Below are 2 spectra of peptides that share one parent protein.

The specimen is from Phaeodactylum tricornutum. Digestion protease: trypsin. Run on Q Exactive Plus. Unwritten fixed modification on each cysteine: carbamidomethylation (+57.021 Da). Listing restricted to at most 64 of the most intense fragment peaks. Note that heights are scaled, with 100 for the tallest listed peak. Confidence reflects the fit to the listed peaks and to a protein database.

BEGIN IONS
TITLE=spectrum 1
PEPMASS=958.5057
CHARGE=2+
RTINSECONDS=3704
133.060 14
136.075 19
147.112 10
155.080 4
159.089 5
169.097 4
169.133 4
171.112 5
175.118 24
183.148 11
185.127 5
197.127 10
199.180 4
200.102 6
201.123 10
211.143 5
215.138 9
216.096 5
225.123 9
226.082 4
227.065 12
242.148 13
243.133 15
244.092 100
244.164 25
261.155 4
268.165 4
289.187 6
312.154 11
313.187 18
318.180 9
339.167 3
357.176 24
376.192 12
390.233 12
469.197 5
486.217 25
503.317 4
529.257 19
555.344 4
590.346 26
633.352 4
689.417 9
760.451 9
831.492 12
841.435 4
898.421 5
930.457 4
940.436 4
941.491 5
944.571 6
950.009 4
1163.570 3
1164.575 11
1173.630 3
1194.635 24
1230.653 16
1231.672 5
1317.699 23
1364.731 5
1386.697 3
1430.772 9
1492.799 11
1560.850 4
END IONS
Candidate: DQIELSGNDIAAVSLTAAK [0.99]
Fragment matches:
y1+ 147.112
y3+ 289.187
y4+ 390.233
y5+ 503.317
y6+ 590.346
y7+ 689.417
y8+ 760.451
y9+ 831.492
y10+ 944.571
y12+ 1173.630
y13+ 1230.653
y14+ 1317.699
y15+ 1430.772
b2+ 244.092
b3+ 357.176
b4+ 486.217
y2-NH3+ 201.123
b2-H2O+ 226.082
b2-NH3+ 227.065
b3-H2O+ 339.167
b4-NH3+ 469.197
a2+ 216.096
AV internal 171.112
IA internal 185.127
LT-H2O internal 197.127
LT internal 215.138
IE-H2O internal 225.123
QI internal 242.148
IE internal 243.133

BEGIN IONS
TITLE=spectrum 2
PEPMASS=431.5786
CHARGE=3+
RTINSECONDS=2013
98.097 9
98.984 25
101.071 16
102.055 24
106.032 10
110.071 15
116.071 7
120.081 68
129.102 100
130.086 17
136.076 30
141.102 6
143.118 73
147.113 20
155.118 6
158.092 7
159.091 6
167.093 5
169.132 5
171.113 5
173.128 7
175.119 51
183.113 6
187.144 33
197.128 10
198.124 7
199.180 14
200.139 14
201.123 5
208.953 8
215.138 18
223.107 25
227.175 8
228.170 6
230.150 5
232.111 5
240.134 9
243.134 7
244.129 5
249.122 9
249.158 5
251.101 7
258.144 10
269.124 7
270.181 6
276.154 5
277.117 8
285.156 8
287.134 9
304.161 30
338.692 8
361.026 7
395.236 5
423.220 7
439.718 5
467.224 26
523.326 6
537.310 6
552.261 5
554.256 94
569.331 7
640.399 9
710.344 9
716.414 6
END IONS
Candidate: VKLLEGVSYER [0.99]
Fragment matches:
y1+ 175.119
y2+ 304.161
y3+ 467.224
y4+ 554.256
y6+ 710.344
b2+ 228.170
b6+ 640.399
y1-NH3+ 158.092
y2-NH3+ 287.134
GVS internal 244.129
imm(E) 102.055
imm(Y) 136.076

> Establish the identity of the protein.
Large ribosomal subunit protein uL6 alpha-beta domain-containing protein (PHATRDRAFT_19025, B7FUB2).

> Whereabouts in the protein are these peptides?
VKLLEGVSYER (139-149), DQIELSGNDIAAVSLTAAK (155-173).

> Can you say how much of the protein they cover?
Of the 205 residues in the protein, the peptides cover 30, or 15%.